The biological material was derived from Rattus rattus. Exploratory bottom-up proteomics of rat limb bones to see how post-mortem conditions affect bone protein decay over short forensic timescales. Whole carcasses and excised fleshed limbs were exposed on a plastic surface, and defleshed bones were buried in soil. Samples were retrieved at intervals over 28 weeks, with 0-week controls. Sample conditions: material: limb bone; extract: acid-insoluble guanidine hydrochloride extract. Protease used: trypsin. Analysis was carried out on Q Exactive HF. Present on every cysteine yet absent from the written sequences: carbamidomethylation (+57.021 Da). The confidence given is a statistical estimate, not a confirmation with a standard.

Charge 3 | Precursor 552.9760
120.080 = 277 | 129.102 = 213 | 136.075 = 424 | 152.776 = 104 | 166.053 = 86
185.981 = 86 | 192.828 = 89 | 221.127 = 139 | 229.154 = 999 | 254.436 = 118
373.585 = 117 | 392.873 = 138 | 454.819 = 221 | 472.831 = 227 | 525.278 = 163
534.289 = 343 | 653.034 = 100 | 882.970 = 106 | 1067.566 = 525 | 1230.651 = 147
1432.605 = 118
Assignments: 229.15 is y2 | 1067.57 is b9 | 534.29 is b9^2 | 1230.65 is b10 | 525.28 is b9-H2O^2 | 120.08 is F immonium | 136.08 is Y immonium
Proposed peptides: {"LHRPVTFTDYVVPL": "60%"}
Observed mass: 1655.906 Da